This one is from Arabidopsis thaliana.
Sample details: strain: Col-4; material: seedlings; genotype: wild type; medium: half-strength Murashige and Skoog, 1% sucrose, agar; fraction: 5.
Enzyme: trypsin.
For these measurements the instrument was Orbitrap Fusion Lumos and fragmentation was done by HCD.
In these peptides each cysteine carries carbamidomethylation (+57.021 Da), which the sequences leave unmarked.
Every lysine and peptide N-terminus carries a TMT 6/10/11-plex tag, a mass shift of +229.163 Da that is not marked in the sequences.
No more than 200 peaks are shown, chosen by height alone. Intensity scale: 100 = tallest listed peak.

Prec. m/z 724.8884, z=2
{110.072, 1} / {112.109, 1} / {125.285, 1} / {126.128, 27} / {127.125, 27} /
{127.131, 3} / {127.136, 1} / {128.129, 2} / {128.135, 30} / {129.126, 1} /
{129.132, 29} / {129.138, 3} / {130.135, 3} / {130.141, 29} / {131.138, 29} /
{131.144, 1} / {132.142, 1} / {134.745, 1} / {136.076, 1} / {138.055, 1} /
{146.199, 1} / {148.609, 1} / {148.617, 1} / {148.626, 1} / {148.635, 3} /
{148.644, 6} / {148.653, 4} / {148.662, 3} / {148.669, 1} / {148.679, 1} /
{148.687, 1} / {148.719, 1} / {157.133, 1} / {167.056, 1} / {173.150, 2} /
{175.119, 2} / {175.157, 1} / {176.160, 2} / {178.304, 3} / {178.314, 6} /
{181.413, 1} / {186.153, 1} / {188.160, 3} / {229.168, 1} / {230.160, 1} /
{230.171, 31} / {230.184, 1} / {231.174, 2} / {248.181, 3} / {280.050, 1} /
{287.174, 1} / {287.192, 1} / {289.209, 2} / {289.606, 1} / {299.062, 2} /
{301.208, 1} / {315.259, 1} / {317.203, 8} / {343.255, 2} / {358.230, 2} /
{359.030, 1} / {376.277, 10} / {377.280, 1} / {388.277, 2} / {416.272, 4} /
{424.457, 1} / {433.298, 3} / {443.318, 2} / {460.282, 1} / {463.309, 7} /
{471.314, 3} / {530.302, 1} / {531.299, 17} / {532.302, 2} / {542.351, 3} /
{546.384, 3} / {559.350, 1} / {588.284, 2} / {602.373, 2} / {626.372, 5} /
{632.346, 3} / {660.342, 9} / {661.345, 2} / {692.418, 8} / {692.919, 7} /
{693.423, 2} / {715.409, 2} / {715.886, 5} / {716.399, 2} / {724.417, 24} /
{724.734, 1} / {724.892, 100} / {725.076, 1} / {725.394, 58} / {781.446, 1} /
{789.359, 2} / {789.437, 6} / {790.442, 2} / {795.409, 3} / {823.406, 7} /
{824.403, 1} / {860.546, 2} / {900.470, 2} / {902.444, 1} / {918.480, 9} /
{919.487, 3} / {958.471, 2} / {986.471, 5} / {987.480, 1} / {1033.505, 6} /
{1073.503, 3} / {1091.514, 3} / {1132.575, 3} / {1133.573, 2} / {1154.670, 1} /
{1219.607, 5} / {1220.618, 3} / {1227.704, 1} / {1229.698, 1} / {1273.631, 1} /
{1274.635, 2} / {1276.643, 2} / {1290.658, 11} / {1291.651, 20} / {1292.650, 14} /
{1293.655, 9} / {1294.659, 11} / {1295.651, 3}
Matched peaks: y1 +K = 376.277; y2 +S = 463.309; y3 +Y = 626.372; y4 +Y = 789.437; y5 +E = 918.480; y6 +D = 1033.505; y7 +V = 1132.575; b1 +S = 317.203; b2 +V = 416.272; b3 +D = 531.299; b4 +E = 660.342; b5 +Y = 823.406; b6 +Y = 986.471; b7 +S = 1073.503; y5-H2O = 900.470; a1 = 289.209; a2 = 388.277; a4 = 632.346; a5 = 795.409; a6 = 958.471; parent-H2O^2 = 715.886; parent^2 = 724.892; immonium Y = 136.076; whole tag = 230.171; reporter = 126.128; reporter = 127.125; reporter = 127.131; reporter = 127.136; reporter = 128.129; reporter = 128.135; reporter = 129.126; reporter = 129.132; reporter = 129.138; reporter = 130.135; reporter = 130.141; reporter = 131.138; reporter = 131.144; reporter M+1 = 132.142; whole tag M+1 = 231.174; y1 M+1 = 377.280; b3 M+1 = 532.302; b4 M+1 = 661.345; parent^2 M+1 = 725.394; y4 M+1 = 790.442; b5 M+1 = 824.403; y5 M+1 = 919.487; b6 M+1 = 987.480; y7 M+1 = 1133.573
Possible sequences:
1. SVDEYYSK, probability 99%
Chemical formula: C60[13C]8H103N11[15N]2O21
Calculated monoisotopic mass: 1447.7601 Da
Precursor mass error: +1.5 ppm
Explained intensity: 69%
Bonds covered: 7 of 7
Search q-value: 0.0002
Stretches of unproven order: none
Another precursor seems to contribute: GEGDNSILGK, 2+, precursor 724.41. Ions: y2 = 433.298; y3 = 546.384; b4 = 588.284; b6 = 789.359; y6 = 860.546; b7 = 902.444